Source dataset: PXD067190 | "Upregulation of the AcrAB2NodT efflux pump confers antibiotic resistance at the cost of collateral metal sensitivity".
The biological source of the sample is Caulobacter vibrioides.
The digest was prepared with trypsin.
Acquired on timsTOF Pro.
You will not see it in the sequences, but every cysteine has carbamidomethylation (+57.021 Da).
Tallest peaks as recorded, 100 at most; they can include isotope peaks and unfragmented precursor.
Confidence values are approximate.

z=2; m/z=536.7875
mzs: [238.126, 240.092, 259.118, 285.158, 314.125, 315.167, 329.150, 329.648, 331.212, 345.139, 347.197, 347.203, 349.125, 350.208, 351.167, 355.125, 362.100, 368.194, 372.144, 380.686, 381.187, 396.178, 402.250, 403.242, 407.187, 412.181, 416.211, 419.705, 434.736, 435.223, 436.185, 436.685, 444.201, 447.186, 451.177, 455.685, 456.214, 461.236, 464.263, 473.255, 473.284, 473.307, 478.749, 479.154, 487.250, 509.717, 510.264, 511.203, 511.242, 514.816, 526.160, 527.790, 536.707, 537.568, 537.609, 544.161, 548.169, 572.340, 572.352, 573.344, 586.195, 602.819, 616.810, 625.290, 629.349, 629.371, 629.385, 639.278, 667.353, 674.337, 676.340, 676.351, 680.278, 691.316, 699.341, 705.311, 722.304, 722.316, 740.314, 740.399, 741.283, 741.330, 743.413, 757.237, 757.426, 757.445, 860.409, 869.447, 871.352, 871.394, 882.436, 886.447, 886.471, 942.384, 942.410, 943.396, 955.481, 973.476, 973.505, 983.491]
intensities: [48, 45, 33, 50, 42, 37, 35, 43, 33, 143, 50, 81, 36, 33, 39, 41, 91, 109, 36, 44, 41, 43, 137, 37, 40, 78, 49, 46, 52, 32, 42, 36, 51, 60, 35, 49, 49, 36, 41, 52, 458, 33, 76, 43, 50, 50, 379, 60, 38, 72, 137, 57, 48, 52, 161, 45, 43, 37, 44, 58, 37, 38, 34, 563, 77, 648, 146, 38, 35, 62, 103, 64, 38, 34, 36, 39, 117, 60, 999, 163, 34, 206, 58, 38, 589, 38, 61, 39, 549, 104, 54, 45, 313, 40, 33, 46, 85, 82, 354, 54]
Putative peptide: VSEQGVAAGVR
Posterior probability: 99%
Molecular formula: C44H77N15O16
Monoisotopic mass: 1071.5673 Da
Explained intensity: 33%
Species: Caulobacter vibrioides
Cleavage: one end was not made by the enzyme
Order not fixed by the main ion series: G9-R11
Peak identities:
y3: 331.212
y4: 402.250
y5: 473.284
y6: 572.352
y7: 629.371
y8: 757.426
y9: 886.471
y10: 973.505
y10++: 487.250
b4: 444.201
y8-NH3: 740.399
y9-NH3: 869.447
y9-H2O++: 434.736
y9-NH3++: 435.223
y10-H2O: 955.481
y10-NH3++: 478.749
a4: 416.211
prec-H2O++: 527.790
int. SEQ: 345.139